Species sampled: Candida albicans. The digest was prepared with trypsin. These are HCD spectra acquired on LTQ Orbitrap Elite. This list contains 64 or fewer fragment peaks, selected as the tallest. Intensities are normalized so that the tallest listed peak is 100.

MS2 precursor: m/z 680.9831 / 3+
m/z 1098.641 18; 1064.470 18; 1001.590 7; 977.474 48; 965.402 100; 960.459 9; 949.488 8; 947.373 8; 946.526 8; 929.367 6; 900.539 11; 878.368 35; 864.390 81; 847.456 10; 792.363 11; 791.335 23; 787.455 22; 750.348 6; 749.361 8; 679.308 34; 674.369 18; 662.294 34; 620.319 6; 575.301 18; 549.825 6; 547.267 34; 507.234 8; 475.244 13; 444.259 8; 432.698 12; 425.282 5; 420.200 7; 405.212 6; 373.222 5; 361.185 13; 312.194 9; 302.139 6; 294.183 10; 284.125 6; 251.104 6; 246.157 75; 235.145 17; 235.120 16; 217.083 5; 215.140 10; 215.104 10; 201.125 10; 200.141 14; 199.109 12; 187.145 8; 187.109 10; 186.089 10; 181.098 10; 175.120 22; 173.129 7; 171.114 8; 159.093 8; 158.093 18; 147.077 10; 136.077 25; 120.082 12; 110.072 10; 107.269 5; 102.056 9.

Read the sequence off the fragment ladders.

Precursor record: m/z 680.9831 | charge 3+ | neutral mass 2039.927 Da.

The y series goes from the C-terminus, and its starting value is water plus a proton (19.018):
y1 175.120: +156.102 = R
y2 246.157: +71.037 = A
y3 361.185: +115.028 = D
y4 547.267: +186.082 = W
y5 662.294: +115.027 = D
y6 791.335: +129.041 = E
y7 878.368: +87.033 = S
y8 965.402: +87.034 = S
y9 1064.470: +99.068 = V
Last y ion to whole peptide (MH+): 976.46 = a gap of unknown composition

Starting from a proton (1.007), the b series reads from the N-terminus:
b2 186.089: +185.082 = a gap that could be A + N, or G + Q
b4 420.200: +234.111 = a gap that could be A + Y, or F + S, or H + P
b5 507.234: +87.034 = S
b6 620.319: +113.085 = L/I
b7 749.361: +129.042 = E
b8 864.390: +115.029 = D
b9 977.474: +113.084 = L/I

That gives (185.082 Da)(234.111 Da)SLEDLVSSEDWDAR; these steps do not settle the rest. I and L are not distinguished.

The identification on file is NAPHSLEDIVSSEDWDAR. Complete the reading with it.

185.082 Da is NA, whose residues add up to 185.080.
234.111 Da is PH, whose residues add up to 234.112.
Total: 2039.918 Da calculated, 2039.927 Da from the precursor.

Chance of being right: 99%
Marked peaks:
ion	m/z
imm. E	102.056
imm. H	110.072
a2+	158.093
imm. W	159.093
int(SL-CO)	173.129
y1+	175.120
y3++	181.098
b2+	186.089
int(VS)	187.109
int(SL)	201.125
int(SE)	217.083
int(PH)	235.120
y2+	246.157
y3+	361.185
b4+	420.200
b8++	432.698
b5+	507.234
y4+	547.267
b6+	620.319
y5+	662.294
int(PHSLED)	679.308
b7+	749.361
y6+	791.335
b8+	864.390
y7+	878.368
y8+	965.402
b9+	977.474
y9+	1064.470
Likely co-fragmented peptide: VYPTILVMAPTR, 2+, precursor 680.89. Ions: y3+ 373.222, y4+ 444.259, y5+ 575.301, y6+ 674.369, y7+ 787.455, y8+ 900.539, y9+ 1001.590, y10+ 1098.641